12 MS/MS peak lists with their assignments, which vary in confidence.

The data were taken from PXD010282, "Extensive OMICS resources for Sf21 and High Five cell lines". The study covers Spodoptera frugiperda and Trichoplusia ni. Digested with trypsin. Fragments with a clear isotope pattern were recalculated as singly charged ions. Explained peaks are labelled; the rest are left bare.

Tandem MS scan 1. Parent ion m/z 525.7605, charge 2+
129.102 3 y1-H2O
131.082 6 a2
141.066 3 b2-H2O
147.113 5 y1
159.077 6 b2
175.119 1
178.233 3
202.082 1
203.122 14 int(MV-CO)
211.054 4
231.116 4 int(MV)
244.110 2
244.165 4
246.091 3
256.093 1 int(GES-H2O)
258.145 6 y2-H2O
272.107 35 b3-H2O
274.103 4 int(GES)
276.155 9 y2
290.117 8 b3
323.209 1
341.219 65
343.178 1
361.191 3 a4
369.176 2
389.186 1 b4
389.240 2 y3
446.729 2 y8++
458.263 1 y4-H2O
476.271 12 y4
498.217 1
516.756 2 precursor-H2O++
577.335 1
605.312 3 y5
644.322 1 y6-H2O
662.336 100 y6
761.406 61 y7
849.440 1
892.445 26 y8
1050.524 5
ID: GTMVGESIEK (confidence 0.99)
Backbone bonds with an ion: 8 of 9

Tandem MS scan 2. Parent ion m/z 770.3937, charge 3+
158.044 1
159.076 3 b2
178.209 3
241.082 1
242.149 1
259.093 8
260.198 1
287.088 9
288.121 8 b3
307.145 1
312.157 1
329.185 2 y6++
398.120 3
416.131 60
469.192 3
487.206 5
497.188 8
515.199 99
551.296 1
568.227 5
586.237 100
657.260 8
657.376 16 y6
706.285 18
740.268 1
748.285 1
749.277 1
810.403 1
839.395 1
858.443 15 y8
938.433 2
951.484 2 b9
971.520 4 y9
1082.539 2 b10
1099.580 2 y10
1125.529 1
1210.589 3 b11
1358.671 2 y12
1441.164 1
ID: TGEITAQHLMQQLSNPGLQSR (confidence 0.90)
Backbone bonds with an ion: 8 of 20

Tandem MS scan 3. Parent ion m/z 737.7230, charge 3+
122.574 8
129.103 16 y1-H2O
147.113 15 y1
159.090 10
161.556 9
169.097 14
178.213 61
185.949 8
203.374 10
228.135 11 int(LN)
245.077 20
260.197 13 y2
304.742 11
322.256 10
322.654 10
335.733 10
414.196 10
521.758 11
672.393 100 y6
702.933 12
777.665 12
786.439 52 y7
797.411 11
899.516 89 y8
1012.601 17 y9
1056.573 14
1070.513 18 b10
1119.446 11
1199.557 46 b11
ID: VKIDNGEAENEILNPSEVLK (confidence 0.90)
Backbone bonds with an ion: 7 of 19

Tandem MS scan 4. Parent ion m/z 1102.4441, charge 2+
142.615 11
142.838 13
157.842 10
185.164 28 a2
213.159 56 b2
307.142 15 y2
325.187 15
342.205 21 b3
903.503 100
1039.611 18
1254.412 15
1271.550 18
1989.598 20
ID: IVEVGEEC(cam)DC(cam)GYDEIEC(cam)K (confidence 0.60)

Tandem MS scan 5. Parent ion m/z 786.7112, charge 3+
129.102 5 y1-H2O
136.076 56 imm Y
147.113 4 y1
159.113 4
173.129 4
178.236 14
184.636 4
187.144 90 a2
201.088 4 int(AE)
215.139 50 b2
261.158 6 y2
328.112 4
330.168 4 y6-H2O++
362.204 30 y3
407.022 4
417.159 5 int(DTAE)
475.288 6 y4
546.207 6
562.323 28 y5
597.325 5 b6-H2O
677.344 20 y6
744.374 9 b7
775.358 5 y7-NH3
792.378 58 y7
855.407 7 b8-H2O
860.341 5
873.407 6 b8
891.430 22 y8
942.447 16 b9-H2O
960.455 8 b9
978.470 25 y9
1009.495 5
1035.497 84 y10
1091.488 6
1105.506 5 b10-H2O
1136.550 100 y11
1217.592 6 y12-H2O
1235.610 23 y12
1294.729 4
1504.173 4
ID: TIIDTAEESYVTGSVDDSITNK (confidence 0.99)
Backbone bonds with an ion: 16 of 21

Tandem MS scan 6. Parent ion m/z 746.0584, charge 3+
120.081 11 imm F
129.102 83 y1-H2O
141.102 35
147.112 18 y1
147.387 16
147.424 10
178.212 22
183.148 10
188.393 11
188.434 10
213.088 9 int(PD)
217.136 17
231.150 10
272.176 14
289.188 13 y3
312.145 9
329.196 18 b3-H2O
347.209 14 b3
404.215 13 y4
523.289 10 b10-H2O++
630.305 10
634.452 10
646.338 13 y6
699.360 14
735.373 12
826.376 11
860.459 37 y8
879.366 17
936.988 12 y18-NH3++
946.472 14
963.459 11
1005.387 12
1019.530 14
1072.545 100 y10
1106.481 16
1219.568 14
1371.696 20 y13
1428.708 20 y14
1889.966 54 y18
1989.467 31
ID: KAFPINHGPTTPDTLLEDAAK (confidence 0.90)
Backbone bonds with an ion: 9 of 20

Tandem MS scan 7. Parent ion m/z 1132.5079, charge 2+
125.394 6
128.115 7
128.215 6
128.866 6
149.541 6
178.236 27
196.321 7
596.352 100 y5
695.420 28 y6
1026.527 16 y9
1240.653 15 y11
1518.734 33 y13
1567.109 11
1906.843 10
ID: NDQDSWDYTLSEDVPPVQR (confidence 0.90)
Backbone bonds with an ion: 5 of 18

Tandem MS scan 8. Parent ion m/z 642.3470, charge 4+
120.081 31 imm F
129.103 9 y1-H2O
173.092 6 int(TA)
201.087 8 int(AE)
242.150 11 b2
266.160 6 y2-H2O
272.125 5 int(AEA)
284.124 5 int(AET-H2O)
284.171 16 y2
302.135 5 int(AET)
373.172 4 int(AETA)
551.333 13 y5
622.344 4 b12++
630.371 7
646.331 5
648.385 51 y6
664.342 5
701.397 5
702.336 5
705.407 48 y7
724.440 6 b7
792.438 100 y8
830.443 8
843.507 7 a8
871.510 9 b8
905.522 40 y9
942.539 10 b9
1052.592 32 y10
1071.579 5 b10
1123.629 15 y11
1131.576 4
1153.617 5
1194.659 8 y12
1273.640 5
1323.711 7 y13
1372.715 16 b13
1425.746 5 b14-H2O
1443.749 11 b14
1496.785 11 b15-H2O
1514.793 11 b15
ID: IQKPSLGFAETAEAAFLSGPPAVHK (confidence 0.99)
Backbone bonds with an ion: 15 of 24

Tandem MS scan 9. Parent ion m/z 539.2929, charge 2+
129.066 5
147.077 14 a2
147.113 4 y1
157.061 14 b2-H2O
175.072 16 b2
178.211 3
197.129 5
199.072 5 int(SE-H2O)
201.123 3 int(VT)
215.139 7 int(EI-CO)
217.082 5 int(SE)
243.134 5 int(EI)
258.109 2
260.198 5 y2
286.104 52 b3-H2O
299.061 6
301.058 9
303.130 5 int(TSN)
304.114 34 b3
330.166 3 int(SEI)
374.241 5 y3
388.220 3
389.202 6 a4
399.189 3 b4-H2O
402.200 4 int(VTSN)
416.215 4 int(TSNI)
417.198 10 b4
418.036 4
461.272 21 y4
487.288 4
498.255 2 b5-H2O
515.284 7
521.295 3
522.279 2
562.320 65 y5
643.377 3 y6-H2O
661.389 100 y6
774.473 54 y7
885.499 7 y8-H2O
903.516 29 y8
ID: SSEIVTSNIK (confidence 0.99)
Backbone bonds with an ion: 8 of 9

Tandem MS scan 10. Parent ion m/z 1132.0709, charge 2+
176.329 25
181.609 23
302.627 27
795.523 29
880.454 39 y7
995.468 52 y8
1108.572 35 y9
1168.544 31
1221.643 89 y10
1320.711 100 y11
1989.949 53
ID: VNTQEEEIVLIDDNEYIVK (confidence 0.90)
Backbone bonds with an ion: 5 of 18

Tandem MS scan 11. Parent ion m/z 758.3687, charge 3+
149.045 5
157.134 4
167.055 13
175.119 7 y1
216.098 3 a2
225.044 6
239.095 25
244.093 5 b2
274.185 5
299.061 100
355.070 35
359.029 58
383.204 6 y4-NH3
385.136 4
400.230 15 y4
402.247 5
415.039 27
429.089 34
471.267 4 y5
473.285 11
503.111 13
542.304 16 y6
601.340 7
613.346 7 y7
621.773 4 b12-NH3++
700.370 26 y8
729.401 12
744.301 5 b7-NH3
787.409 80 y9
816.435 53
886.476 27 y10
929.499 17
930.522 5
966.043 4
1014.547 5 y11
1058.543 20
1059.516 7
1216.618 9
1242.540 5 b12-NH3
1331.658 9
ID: QDPPHDAPSLNSQVSSAAAPGAR (confidence 0.90)
Backbone bonds with an ion: 10 of 22

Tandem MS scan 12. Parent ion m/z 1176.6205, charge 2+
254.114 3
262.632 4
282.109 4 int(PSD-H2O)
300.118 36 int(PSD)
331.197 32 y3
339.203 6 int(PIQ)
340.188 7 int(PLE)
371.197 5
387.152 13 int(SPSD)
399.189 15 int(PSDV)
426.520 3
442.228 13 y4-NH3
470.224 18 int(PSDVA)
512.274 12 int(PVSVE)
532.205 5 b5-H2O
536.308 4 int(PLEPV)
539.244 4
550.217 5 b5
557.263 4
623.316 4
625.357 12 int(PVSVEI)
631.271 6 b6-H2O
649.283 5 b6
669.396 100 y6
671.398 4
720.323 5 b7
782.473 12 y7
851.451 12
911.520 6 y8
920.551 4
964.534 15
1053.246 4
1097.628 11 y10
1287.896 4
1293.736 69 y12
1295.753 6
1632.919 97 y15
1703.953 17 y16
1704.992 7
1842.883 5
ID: YSPSDVAPLEPVSVEIPIQPSK (confidence 0.90)
Backbone bonds with an ion: 9 of 21